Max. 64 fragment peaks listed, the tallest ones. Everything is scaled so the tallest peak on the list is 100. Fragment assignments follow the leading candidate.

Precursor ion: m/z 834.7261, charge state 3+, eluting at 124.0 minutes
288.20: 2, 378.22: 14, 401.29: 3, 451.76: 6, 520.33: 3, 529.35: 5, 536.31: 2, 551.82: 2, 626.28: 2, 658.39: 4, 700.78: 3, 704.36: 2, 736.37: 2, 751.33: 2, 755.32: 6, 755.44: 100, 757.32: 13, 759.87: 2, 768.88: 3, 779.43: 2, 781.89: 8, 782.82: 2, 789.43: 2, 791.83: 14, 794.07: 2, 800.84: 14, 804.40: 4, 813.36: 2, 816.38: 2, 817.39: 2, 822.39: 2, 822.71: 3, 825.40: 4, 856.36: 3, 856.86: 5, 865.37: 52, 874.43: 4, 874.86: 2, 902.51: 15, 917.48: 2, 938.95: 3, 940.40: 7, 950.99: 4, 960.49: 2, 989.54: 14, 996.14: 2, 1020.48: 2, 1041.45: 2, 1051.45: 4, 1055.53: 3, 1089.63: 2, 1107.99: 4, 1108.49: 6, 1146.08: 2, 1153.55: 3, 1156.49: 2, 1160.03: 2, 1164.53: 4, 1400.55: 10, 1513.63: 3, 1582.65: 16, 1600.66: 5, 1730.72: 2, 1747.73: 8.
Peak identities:
* 288.20 = y2 +IR
* 401.29 = y3 +I
* 529.35 = y5 +GA
* 658.39 = y6 +E
* 755.44 = y7 +P
* 378.22 = y7^2
* 902.51 = y8 +F
* 451.76 = y8^2
* 989.54 = y9 +S
* 551.82 = y10^2 +L
* 781.89 = y14^2
* 874.43 = y16^2 +GQ
* 938.95 = y17^2 +E
* 1020.48 = y18^2 +Y
* 626.28 = b5
* 755.32 = b6 +E
* 940.40 = b8 +GQ
* 1041.45 = b9 +T
* 1156.49 = b10 +D
* 1400.55 = b12 +DE
* 1513.63 = b13 +L
* 1600.66 = b14 +S
* 1747.73 = b15 +F
* 1582.65 = b14-18
Candidate: ALYDYEGQTDDELSFPEGAIIR - 0.99
Formula: C111H164N26O40; Precursor error: -1.3 ppm; Cleavages seen: 14 of 21; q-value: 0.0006; Protein: F-BAR and double SH3 domains protein 2 (Fchsd2, Q3USJ8); Protein positions: 574-595; Species: Mus musculus; Observed mass: 2501.156 Da

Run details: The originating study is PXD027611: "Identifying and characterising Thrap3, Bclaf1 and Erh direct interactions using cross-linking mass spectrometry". Species: Mus musculus. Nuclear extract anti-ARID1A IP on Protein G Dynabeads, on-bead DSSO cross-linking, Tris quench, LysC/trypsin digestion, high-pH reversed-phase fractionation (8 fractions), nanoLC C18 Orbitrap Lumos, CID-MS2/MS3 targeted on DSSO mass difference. Sample details: strain: mouse embryonic stem cells; material: nuclear extract; treatment: DSSO cross-linking; extract: anti-ARID1A immunoprecipitation, high-pH reversed-phase fractionated. The proteins underwent trypsin digestion. Spectra were acquired by CID fragmentation; the instrument was Orbitrap Fusion Lumos.